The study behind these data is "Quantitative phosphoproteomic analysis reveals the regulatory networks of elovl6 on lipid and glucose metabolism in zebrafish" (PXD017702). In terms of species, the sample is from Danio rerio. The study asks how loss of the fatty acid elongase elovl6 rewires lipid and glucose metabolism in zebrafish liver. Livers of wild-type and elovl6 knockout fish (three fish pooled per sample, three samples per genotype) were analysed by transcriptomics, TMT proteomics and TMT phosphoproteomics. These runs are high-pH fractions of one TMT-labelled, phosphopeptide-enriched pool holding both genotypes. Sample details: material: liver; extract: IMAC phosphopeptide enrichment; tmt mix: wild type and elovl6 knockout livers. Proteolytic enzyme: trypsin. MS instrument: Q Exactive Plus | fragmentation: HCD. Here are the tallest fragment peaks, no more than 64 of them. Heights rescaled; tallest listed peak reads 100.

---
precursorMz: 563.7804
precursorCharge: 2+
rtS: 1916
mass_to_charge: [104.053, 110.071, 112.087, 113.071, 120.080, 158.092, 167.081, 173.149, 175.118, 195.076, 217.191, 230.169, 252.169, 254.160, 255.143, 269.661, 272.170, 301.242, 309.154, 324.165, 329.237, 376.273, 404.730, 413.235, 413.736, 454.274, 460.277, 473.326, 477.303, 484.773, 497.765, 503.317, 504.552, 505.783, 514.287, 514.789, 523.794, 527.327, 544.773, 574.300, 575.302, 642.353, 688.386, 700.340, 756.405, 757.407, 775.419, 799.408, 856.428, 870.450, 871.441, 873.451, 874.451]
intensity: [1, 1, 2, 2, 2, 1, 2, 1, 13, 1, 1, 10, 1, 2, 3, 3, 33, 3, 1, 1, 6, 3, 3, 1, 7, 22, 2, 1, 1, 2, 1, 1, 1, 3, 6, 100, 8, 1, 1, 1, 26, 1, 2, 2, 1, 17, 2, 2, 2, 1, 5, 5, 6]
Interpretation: (tmt)-VMDLS(ph)PR (0.99)
Modifications: a TMT 6/10/11-plex tag on the N-terminus and phosphorylation on S5
Elemental formula: C42[13C]4H81N11[15N]O16PS
Theoretical neutral mass: 1125.5456 Da
Mass error: +0.5 ppm
Bonds covered: 6 of 6
Protein's organism: Danio rerio
Order not fixed by the main ion series: none
Assignments: 514.789: prec-H3PO4 2+, 272.170: y2, 575.302: b3, 454.274: y4-H3PO4, 757.407: b5-H3PO4, 175.118: y1, 230.169: whole tag, 329.237: b1, 255.143: y2-NH3, 301.242: a1, 700.340: y6-H3PO4, 460.277: b2, 112.087: immonium R-NH3, 688.386: b4, 254.160: y2-H2O, 158.092: y1-NH3, 104.053: immonium M